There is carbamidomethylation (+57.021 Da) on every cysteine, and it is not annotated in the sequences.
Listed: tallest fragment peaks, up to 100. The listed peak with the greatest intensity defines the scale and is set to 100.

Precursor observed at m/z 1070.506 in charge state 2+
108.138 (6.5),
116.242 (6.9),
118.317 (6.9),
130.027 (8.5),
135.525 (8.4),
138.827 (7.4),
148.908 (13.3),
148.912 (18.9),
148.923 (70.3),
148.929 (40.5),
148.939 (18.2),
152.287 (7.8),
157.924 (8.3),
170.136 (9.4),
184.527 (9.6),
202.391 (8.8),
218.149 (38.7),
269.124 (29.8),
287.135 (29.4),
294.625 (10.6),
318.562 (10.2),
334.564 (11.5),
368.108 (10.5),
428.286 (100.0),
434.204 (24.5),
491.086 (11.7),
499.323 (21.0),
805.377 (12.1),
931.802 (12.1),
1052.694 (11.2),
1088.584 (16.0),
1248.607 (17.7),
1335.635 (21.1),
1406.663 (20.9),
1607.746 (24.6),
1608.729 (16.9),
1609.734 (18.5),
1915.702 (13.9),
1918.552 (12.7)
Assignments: 218.149 y2 | 428.286 y4 | 499.323 y5 | 1088.584 y10 | 1248.607 y11 | 1335.635 y12 | 1406.663 y13 | 1607.746 y15 | 287.135 b3 | 434.204 b4 | 805.377 b8 | 269.124 b3-H2O
What it could be: {"GTQFVSNASCTTNCLAPIAK": "99%"}
Mods: only the fixed ones
Molecular formula: C89H146N26O31S2
Intensity explained: 48%
Bonds covered: 10 of 19
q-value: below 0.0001

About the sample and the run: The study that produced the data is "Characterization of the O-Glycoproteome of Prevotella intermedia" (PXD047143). Taxonomy: Prevotella intermedia ATCC 25611 = DSM 20706. enzyme=trypsin. Which instrument? Orbitrap Fusion Lumos.